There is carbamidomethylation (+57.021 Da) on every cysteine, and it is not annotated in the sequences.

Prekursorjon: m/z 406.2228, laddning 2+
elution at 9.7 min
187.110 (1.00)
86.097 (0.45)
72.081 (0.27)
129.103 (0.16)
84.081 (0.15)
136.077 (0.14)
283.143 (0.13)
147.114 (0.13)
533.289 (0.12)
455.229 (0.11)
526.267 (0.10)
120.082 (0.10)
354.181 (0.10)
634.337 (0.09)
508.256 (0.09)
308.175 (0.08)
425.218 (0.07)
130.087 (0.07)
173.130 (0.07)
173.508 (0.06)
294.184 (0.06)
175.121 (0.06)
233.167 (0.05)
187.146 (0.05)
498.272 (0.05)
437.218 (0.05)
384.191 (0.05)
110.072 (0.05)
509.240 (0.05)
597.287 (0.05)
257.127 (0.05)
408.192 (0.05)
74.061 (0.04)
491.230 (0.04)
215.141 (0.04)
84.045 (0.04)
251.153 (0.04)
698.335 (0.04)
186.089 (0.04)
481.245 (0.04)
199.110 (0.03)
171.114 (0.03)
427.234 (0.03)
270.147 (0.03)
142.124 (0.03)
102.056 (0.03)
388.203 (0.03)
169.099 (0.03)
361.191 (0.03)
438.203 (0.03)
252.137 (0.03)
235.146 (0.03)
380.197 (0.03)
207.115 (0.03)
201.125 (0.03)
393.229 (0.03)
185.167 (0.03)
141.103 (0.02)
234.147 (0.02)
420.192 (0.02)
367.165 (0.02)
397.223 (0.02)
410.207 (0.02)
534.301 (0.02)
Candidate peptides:
#1 TPANAAVPA | very high, 99%
Elemental formula: C35H58N10O12 | Mass error: +9.2 ppm | Intensity explained: 47% | Bond coverage: 6 of 8 | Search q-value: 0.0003 | Source protein: Pyruvate decarboxylase isozyme 1 (PDC1, P06169) | Residues: 353-361 | Protein's organism: Saccharomyces cerevisiae
Interpreted peaks: 187.110 y2, 72.081 imm. V, 283.143 int PAN, 455.229 b5, 526.267 b6, 354.181 int PANA, 508.256 b6-H2O, 425.218 int PANAA, 498.272 a6, 437.218 b5-H2O, 384.191 b4, 509.240 b6-NH3, 257.127 int ANA, 74.061 a1, 199.110 b2, 171.114 a2, 427.234 a5, 270.147 b3, 169.099 y2-H2O, 438.203 b5-NH3, 252.137 b3-H2O, 367.165 b4-NH3

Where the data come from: This one is from Saccharomyces cerevisiae. Experimental condition: method: nano C18 LC, Orbitrap Fusion DDA, label-free. Enzyme used for proteolysis: trypsin. Spectra were acquired by HCD fragmentation.